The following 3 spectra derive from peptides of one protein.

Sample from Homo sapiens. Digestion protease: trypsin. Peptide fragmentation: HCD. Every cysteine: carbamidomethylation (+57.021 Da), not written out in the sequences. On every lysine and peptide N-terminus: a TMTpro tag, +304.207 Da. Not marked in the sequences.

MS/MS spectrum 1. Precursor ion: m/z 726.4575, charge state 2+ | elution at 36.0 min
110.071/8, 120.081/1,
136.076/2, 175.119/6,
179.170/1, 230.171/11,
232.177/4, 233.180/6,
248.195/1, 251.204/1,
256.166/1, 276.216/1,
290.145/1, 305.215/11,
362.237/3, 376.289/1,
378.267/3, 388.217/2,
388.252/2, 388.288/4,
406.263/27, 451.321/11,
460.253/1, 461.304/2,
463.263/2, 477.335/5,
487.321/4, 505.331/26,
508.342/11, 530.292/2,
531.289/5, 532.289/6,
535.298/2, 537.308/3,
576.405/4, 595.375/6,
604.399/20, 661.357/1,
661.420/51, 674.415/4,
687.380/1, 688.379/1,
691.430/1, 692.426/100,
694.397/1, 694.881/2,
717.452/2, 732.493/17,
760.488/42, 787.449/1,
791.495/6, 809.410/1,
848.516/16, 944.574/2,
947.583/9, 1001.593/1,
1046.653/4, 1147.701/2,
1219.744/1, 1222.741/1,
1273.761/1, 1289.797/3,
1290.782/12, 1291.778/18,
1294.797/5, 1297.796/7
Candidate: TVVGVPSGK, probability 99%
Ions assigned: 451.32: y1 | 508.34: y2 | 595.38: y3 | 692.43: y4 | 791.50: y5 | 848.52: y6 | 947.58: y7 | 1046.65: y8 | 406.26: b1 | 505.33: b2 | 604.40: b3 | 661.42: b4 | 760.49: b5 | 944.57: b7 | 1001.59: b8 | 674.42: y4-H2O | 487.32: b2-H2O | 378.27: a1 | 477.34: a2 | 576.41: a3 | 732.49: a5 | 717.45: parent-H2O 2+ | 256.17: internal VVG | 305.22: cleaved tag

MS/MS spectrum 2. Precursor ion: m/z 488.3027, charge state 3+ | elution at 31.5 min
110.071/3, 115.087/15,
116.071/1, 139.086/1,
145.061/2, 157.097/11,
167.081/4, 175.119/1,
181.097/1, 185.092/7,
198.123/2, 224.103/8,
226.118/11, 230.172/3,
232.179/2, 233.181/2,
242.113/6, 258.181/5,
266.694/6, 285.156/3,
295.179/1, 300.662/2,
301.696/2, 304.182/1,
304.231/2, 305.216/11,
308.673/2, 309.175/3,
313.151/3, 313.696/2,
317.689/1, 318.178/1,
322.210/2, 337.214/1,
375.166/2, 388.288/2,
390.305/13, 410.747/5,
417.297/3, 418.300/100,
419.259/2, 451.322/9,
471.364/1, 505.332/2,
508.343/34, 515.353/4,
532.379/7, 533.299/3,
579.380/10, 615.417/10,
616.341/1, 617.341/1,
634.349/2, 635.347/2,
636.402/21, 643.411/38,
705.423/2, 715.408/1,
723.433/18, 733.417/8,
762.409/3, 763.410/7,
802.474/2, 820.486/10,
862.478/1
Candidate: LPQPSGAGK, probability 99%
Ions assigned: 451.32: y1 | 508.34: y2 | 579.38: y3 | 636.40: y4 | 723.43: y5 | 820.49: y6 | 410.75: y6 2+ | 418.30: b1 | 515.35: b2 | 643.41: b3 | 705.42: y5-H2O | 802.47: y6-H2O | 390.31: a1 | 615.42: a3 | 145.06: internal SG | 157.10: internal PS-CO | 167.08: internal PS-H2O | 185.09: internal PS | 198.12: internal PQ-CO | 224.10: internal PSG-H2O | 226.12: internal PQ | 242.11: internal PSG | 313.15: internal QPS | 305.22: cleaved tag

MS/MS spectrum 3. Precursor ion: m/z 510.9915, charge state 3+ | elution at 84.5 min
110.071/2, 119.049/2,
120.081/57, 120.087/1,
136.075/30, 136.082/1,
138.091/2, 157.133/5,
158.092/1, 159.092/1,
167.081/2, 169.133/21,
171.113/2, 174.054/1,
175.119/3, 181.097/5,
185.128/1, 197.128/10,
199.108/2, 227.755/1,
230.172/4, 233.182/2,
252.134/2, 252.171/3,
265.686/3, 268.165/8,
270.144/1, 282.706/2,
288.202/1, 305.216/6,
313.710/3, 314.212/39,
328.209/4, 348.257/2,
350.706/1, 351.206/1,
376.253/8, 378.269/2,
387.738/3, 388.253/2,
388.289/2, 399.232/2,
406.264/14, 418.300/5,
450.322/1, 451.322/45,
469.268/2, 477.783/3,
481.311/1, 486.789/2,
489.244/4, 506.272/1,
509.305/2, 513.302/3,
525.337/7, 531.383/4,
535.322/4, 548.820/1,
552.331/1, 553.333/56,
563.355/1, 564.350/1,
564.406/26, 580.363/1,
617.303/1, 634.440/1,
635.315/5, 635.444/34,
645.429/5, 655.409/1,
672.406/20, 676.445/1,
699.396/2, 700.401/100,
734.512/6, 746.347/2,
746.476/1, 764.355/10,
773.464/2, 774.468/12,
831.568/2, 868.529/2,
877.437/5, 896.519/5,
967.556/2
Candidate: TFFPVALK, probability 99%
Ions assigned: 451.32: y1 | 564.41: y2 | 282.71: y2 2+ | 635.44: y3 | 734.51: y4 | 831.57: y5 | 563.36: y7 2+ | 406.26: b1 | 553.33: b2 | 700.40: b3 | 896.52: b5 | 967.56: b6 | 481.31: y6-NH3 2+ | 535.32: b2-H2O | 378.27: a1 | 525.34: a2 | 672.41: a3 | 868.53: a5 | 157.13: internal AL-CO | 169.13: internal PV-CO | 171.11: internal VA | 185.13: internal AL | 197.13: internal PV | 268.17: internal PVA | 120.08: F immonium | 305.22: cleaved tag

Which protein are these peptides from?
Zinc finger C2HC domain-containing protein 1A (ZC2HC1A, Q96GY0).

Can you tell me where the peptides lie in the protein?
TFFPVALK (25-32), LPQPSGAGK (190-198), TVVGVPSGK (199-207).

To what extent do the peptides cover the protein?
Residues covered: 26; residues in the protein: 325; coverage: 8%.